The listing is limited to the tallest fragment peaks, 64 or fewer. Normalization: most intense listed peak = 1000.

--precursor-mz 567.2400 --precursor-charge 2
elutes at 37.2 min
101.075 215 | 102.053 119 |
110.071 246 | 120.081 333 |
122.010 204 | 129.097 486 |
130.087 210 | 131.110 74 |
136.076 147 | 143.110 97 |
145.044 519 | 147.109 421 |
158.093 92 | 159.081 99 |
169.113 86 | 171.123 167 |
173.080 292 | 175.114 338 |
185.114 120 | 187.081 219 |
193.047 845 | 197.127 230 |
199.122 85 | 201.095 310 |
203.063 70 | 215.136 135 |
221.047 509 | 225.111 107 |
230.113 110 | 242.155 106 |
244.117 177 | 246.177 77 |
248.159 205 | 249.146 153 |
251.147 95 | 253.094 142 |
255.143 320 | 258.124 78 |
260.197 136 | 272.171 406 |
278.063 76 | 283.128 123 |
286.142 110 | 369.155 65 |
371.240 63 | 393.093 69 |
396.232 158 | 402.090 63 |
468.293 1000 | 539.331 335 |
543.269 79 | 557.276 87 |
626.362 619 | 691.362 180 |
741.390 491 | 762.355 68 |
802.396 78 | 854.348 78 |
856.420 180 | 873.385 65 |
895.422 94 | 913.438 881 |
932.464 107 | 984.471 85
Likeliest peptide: C(mmts)AGDDSAPVPR (almost certain, 99%)
Elemental formula: C44H72N14O17S2; Bond coverage: 9 of 10; Protein: Monocarboxylate transporter 10 (SLC16A10, A0A142EGP8); Taxon: Gallus gallus; Measured neutral mass: 1132.465 Da; Residues whose order the peaks leave open: P10-R11
Assignments:
101.075 215 [n/a] | 102.053 119 [n/a] |
110.071 246 [n/a] | 120.081 333 [n/a] |
122.010 204 [a1] | 129.097 486 [n/a] |
130.087 210 [n/a] | 131.110 74 [n/a] |
136.076 147 [n/a] | 143.110 97 [n/a] |
145.044 519 [n/a] | 147.109 421 [n/a] |
158.093 92 [y1-NH3] | 159.081 99 [n/a] |
169.113 86 [n/a] | 171.123 167 [n/a] |
173.080 292 [n/a] | 175.114 338 [n/a] |
185.114 120 [n/a] | 187.081 219 [n/a] |
193.047 845 [a2] | 197.127 230 [internal PV] |
199.122 85 [n/a] | 201.095 310 [n/a] |
203.063 70 [n/a] | 215.136 135 [n/a] |
221.047 509 [n/a] | 225.111 107 [n/a] |
230.113 110 [n/a] | 242.155 106 [n/a] |
244.117 177 [n/a] | 246.177 77 [n/a] |
248.159 205 [n/a] | 249.146 153 [n/a] |
251.147 95 [n/a] | 253.094 142 [n/a] |
255.143 320 [y2-NH3] | 258.124 78 [n/a] |
260.197 136 [n/a] | 272.171 406 [y2] |
278.063 76 [b3] | 283.128 123 [n/a] |
286.142 110 [n/a] | 369.155 65 [n/a] |
371.240 63 [y3] | 393.093 69 [b4] |
396.232 158 [n/a] | 402.090 63 [n/a] |
468.293 1000 [y4] | 539.331 335 [y5] |
543.269 79 [n/a] | 557.276 87 [n/a] |
626.362 619 [y6] | 691.362 180 [n/a] |
741.390 491 [y7] | 762.355 68 [n/a] |
802.396 78 [n/a] | 854.348 78 [n/a] |
856.420 180 [y8] | 873.385 65 [n/a] |
895.422 94 [y9-H2O] | 913.438 881 [y9] |
932.464 107 [n/a] | 984.471 85 [y10]

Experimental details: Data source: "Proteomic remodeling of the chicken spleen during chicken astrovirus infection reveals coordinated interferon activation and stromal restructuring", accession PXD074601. Biological source: Gallus gallus. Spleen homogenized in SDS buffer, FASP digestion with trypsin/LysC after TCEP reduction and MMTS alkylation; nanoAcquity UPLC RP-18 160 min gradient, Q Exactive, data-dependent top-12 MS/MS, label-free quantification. Sample details: strain: specific-pathogen-free White Leghorn; material: spleen; time: 4 days post-infection. Protein cleavage by trypsin. The data come from Q Exactive.